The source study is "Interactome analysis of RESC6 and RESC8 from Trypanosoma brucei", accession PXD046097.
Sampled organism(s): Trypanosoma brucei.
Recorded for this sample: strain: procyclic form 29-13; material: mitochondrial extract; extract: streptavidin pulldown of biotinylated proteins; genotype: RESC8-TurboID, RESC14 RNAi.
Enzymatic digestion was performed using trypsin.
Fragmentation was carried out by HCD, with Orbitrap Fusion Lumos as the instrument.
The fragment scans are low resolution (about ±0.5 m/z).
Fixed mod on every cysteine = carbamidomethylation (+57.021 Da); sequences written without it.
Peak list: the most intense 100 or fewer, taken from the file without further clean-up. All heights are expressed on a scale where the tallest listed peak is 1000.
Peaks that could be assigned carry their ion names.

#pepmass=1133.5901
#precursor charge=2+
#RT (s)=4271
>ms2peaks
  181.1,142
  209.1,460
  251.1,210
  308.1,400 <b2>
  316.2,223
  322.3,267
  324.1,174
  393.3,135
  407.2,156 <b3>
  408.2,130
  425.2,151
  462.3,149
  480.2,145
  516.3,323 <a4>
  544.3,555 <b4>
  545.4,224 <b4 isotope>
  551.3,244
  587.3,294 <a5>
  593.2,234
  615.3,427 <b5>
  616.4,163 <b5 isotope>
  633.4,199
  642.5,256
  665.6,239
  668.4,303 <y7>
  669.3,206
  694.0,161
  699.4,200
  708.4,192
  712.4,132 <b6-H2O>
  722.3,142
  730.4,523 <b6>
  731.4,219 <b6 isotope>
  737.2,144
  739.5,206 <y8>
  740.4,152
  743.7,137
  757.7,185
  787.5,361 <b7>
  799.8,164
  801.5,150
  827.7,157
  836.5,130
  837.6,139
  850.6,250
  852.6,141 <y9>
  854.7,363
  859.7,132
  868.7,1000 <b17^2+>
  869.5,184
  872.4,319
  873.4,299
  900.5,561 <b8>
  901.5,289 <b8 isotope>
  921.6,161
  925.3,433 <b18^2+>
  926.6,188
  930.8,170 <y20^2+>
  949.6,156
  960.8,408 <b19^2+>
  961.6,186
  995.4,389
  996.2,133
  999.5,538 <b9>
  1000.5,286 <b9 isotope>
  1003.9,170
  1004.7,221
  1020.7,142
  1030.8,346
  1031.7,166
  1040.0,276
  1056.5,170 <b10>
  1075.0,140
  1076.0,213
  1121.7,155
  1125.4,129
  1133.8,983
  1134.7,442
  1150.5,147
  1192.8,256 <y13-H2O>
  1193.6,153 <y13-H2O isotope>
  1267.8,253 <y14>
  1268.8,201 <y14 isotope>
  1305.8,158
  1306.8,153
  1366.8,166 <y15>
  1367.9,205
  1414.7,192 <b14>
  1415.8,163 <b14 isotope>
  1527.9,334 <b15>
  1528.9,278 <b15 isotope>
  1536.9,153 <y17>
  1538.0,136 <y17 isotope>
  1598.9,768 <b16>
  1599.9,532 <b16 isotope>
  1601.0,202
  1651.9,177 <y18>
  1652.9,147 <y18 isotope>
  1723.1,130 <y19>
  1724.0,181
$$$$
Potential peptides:
  FCVHADGIVGGSTLLAHIASAAV - 0.99
Modified residues: only the fixed ones | Chemical formula: C100H160N28O30S | Error: +3.6 ppm | Bonds covered: 15 of 22 | Stretches of unproven order: F1-C2, G11-L14, S20-V23